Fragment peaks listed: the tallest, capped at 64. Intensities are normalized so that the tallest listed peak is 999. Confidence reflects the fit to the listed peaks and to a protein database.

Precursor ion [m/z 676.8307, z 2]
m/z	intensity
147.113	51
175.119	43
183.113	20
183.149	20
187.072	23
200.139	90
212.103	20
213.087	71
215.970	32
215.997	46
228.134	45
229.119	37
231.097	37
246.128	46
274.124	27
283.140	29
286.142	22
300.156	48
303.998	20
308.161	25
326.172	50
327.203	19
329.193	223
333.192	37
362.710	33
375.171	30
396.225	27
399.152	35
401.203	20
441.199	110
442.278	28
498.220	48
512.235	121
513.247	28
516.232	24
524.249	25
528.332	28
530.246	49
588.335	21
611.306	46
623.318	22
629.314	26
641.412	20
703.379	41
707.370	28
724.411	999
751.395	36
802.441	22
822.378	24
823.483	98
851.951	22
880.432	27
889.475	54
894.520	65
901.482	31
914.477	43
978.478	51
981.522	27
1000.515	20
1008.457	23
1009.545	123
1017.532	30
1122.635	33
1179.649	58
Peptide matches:
#1 TSM[Oxidation]QSVLQEWK: 0.90
Chemical formula: C58H93N15O20S
Theoretical neutral mass: 1351.6442 Da
Precursor mass error: +2.0 ppm
Intensity explained: 7%
Order not fixed by the main ion series: T1-M3, L7-E9
Fragment matches:
147.113	51	y1
175.119	43	?
183.113	20	?
183.149	20	?
187.072	23	?
200.139	90	?
212.103	20	?
213.087	71	?
215.970	32	?
215.997	46	?
228.134	45	?
229.119	37	?
231.097	37	?
246.128	46	?
274.124	27	?
283.140	29	?
286.142	22	?
300.156	48	?
303.998	20	?
308.161	25	?
326.172	50	?
327.203	19	?
329.193	223	?
333.192	37	y2
362.710	33	?
375.171	30	?
396.225	27	?
399.152	35	?
401.203	20	?
441.199	110	?
442.278	28	?
498.220	48	?
512.235	121	?
513.247	28	?
516.232	24	?
524.249	25	?
528.332	28	?
530.246	49	?
588.335	21	?
611.306	46	?
623.318	22	?
629.314	26	?
641.412	20	?
703.379	41	y5
707.370	28	?
724.411	999	?
751.395	36	?
802.441	22	y6
822.378	24	?
823.483	98	?
851.951	22	?
880.432	27	?
889.475	54	y7
894.520	65	?
901.482	31	?
914.477	43	?
978.478	51	?
981.522	27	?
1000.515	20	y8-NH3
1008.457	23	?
1009.545	123	?
1017.532	30	y8
1122.635	33	?
1179.649	58	?
Likely interfering peptide: ETIDAVPNAIPGR, 2+, precursor 676.86. Ions: y1 175.119, b2 231.097, y3 329.193, y4 442.278, b5 530.246, b6 629.314, y7 724.411, y10 1009.545

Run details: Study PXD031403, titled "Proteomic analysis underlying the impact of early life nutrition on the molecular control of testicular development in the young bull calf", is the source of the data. Organism of origin: Bos taurus. Recorded for this sample: material: testes parenchyma. Proteins were proteolysed with trypsin. MS2 spectra: HCD, acquired on Q Exactive.